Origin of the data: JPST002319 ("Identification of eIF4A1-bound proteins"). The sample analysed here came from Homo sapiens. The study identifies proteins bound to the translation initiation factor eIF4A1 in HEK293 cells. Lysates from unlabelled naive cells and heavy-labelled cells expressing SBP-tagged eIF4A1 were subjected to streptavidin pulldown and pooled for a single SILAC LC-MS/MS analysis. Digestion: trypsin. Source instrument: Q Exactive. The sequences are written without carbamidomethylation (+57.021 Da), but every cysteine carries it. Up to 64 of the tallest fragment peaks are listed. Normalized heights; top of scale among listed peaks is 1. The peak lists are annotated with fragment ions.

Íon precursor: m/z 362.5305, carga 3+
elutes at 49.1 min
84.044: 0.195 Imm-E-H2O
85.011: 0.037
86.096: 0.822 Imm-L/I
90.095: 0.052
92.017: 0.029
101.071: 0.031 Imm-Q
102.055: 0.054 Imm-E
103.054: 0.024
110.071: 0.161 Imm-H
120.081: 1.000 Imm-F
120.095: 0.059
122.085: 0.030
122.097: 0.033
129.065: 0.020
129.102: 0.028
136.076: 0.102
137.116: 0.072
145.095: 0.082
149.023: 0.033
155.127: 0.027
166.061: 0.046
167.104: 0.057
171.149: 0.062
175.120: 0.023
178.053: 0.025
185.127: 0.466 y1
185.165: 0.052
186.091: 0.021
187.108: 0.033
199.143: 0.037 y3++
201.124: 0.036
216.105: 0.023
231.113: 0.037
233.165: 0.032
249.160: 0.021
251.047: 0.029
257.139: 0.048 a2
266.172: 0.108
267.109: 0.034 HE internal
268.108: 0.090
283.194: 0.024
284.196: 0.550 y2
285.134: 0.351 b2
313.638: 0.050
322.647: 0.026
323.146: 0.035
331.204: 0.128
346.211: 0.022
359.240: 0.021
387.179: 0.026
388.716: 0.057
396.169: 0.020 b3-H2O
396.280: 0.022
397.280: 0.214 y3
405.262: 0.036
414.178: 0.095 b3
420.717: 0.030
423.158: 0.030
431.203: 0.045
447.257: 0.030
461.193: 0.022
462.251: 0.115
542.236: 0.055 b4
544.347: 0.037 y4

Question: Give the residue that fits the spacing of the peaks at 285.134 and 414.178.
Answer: The separation is 129.044, consistent with glutamate (E) at residue mass 129.043.

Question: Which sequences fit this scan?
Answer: FHEQFIVR(+10) 0.99

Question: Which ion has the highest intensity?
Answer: At m/z 120.081: Imm-F, corresponding to the immonium ion of phenylalanine.

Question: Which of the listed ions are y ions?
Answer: y1, y2, y3 and y4.

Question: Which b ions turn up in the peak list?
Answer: b2, b3 and b4.

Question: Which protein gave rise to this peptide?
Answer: Fragile X messenger ribonucleoprotein 1 (FMR1, Q06787), residues 219 to 226.